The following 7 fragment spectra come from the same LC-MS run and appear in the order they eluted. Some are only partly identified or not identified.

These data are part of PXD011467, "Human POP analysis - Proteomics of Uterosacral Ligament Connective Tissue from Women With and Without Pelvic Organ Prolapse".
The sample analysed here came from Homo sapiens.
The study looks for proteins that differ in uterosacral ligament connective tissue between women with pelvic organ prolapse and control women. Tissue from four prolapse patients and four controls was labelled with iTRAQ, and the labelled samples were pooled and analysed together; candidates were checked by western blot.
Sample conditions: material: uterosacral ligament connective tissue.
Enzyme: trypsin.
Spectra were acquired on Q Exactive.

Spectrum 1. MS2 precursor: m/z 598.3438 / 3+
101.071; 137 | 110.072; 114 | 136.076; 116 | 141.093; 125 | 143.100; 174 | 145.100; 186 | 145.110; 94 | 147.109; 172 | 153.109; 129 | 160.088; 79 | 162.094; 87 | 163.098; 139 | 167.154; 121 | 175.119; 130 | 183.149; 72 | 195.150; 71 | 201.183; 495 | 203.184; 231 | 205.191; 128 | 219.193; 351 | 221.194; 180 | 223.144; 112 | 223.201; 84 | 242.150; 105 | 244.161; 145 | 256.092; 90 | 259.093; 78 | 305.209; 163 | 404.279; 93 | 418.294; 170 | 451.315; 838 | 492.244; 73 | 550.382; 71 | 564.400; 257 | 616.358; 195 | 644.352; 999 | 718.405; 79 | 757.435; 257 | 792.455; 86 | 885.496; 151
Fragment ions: 451.315 is y(1) +K(+304.21), 564.400 is y(2) +I, 644.352 is b(3) +(+304.21)-D(-18.01)LE, 757.435 is b(4) +L, 885.496 is b(5) +Q, 616.358 is a(3), 101.071 is imm Q, 305.209 is tag ion
Call: (+304.21)-D(-18.01)LELQADSAIK(+304.21)
Confidence in the match: 45%
Alternatives: (+304.21)-DLE(-18.01)LQADSAIK(+304.21) (40%)

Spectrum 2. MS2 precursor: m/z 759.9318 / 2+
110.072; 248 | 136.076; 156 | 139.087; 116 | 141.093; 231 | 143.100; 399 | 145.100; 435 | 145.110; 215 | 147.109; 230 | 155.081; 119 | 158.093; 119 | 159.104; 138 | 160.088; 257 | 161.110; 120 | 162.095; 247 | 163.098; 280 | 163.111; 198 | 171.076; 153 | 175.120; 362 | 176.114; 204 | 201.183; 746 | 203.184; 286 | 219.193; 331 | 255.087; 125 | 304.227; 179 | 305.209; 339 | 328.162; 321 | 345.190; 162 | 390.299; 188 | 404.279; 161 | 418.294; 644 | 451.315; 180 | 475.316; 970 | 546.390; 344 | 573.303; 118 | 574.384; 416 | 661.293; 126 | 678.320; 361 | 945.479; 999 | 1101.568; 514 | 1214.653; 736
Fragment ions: 175.120 is y(1) +R, 345.190 is y(3) +P(+15.99)G, 678.320 is y(6) +P(+15.99)GY, 945.479 is y(9) +PGL, 1101.568 is y(11) +GV, 418.294 is b(1) +(+304.21)-L, 475.316 is b(2) +G, 574.384 is b(3) +V, 158.093 is y(1)-NH3, 328.162 is y(3)-NH3, 661.293 is y(6)-NH3, 390.299 is a(1), 546.390 is a(3), 155.081 is int. PG, 171.076 is int. P(+15.99)G, 136.076 is imm Y
Call: (+304.21)-LGVPGLP(+15.99)GYP(+15.99)GR
Confidence in the match: 70%
Alternatives: nothing close

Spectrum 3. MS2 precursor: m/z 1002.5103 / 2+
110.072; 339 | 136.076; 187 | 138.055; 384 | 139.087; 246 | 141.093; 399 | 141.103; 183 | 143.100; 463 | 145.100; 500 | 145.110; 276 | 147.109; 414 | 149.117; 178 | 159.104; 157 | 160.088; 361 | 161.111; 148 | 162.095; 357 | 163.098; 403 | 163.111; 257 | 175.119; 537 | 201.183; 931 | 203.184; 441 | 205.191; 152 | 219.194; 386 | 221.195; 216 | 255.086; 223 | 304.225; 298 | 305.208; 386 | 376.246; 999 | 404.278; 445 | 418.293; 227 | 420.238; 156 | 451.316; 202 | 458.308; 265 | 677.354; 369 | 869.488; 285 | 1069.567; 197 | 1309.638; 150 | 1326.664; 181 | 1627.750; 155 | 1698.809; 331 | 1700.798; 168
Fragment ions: 175.119 is y(1) +R, 458.308 is y(4) +LGL, 869.488 is y(9), 1069.567 is y(11) +AE, 1326.664 is y(13) +QE, 1627.750 is y(15) +WD, 376.246 is b(1) +(+304.21)-A, 677.354 is b(3) +WD, 1309.638 is y(13)-NH3, 1698.809 is b(14)-NH3
Call: (+304.21)-AWDQEAEGAGPELGLR at M+1
Confidence in the match: 90%
Alternatives: nothing close
Share of listed intensity explained: 27%
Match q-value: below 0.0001
Residues whose order the peaks leave open: W2-D3, Q4-E5, A6-E7, G8-E12, L13-L15

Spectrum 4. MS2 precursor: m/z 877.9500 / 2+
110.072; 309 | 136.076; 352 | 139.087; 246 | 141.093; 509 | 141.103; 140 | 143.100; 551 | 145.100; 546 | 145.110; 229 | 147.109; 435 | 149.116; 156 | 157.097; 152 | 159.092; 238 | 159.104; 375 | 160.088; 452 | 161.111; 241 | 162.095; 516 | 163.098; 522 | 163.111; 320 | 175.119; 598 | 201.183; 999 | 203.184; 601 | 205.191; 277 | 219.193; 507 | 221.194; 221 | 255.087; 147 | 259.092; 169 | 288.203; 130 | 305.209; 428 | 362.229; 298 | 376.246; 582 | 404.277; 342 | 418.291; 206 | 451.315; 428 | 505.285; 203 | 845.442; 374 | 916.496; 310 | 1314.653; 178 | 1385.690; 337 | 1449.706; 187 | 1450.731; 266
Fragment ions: 175.119 is y(1) +R, 916.496 is y(8), 376.246 is b(1) +(+304.21)-A, 505.285 is b(2) +E, 845.442 is parent-CH4SO++, 159.092 is imm W
Call: (+304.21)-AEM(+15.99)ADQAAAWLTR at M+1
Confidence in the match: 45%
Alternatives: nothing close

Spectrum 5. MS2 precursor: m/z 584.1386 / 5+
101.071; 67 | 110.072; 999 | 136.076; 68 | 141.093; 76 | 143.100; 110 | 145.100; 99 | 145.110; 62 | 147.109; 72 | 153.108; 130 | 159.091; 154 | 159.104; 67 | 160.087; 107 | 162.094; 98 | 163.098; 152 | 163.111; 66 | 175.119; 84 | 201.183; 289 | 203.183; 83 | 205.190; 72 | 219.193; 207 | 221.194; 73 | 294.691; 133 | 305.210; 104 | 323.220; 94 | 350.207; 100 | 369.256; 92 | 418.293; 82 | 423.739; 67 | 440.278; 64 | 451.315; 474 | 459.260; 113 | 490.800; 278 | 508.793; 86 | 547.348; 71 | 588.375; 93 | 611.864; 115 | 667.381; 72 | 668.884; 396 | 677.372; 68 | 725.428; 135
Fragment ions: 451.315 is y(1) +K(+304.21), 588.375 is y(2) +H, 294.691 is y(2)++, 677.372 is y(8)++, 369.256 is b(1)++ +(+304.21)-K(+304.21), 490.800 is b(3)++ +QD, 547.348 is b(4)++ +I, 611.864 is b(5)++ +E, 668.884 is b(6)++ +N, 725.428 is b(7)++ +I, 667.381 is b(11)+++, 350.207 is y(3)-NH3++, 101.071 is imm Q, 110.072 is imm H, 159.091 is imm W, 305.210 is tag ion
Call: (+304.21)-K(+304.21)QDIENILHWNVTQHK(+304.21) at M+1
Confidence in the match: 98%
Alternatives: nothing close
Share of listed intensity explained: 58%
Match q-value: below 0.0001
Residues whose order the peaks leave open: Q2-D3, H9-N11, V12-Q14

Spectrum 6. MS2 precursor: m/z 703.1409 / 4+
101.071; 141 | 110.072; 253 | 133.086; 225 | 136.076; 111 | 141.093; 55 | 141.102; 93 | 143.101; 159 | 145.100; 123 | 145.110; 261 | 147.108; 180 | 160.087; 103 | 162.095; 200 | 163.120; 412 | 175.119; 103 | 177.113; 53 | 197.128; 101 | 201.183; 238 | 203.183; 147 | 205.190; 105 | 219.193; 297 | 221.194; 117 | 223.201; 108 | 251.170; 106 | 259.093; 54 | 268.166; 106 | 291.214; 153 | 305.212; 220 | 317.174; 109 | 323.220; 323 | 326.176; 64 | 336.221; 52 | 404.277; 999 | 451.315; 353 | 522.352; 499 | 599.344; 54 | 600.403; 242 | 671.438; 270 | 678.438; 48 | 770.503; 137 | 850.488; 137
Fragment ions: 451.315 is y(1) +K(+304.21), 522.352 is y(2) +A, 678.438 is y(4) +GV, 850.488 is y(6) +GD, 404.277 is b(1) +(+304.21)-V, 600.403 is b(3) +PV, 671.438 is b(4) +A, 770.503 is b(5) +V, 268.166 is int. PVA, 101.071 is imm Q, 305.212 is tag ion
Call: (+304.21)-VPVAVQGEDTVQSLTQGDGVAK(+304.21) at M+3
Confidence in the match: 85%
Alternatives: nothing close
Share of listed intensity explained: 42%
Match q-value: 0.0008
Residues whose order the peaks leave open: P2-V3, Q6-Q16, G17-D18, G19-V20

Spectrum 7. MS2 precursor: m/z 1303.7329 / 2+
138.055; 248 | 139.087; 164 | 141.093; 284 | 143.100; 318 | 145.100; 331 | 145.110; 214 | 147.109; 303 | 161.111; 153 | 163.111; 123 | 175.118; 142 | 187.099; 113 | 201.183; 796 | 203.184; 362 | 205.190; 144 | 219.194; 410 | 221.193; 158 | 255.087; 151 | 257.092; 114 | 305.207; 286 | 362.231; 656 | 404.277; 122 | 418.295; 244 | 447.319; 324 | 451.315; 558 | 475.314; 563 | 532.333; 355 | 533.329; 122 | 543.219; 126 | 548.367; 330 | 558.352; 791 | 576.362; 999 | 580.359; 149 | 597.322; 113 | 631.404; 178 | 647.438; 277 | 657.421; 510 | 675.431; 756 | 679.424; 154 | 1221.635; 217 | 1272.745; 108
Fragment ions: 451.315 is y(1) +K(+304.21), 580.359 is y(2) +E, 679.424 is y(3) +V, 1221.635 is y(8), 362.231 is b(1) +(+304.21)-G, 475.314 is b(2) +L, 576.362 is b(3) +T, 675.431 is b(4) +V, 558.352 is b(3)-H2O, 657.421 is b(4)-H2O, 447.319 is a(2), 548.367 is a(3), 647.438 is a(4), 543.219 is int. PSGWD, 597.322 is int. PIASID
Call: (+304.21)-GLTVPIASIDIPSGWDVEK(+304.21) at M+1
Confidence in the match: 90%
Alternatives: nothing close
Share of listed intensity explained: 52%
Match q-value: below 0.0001
Residues whose order the peaks leave open: P5-I11, P12-D16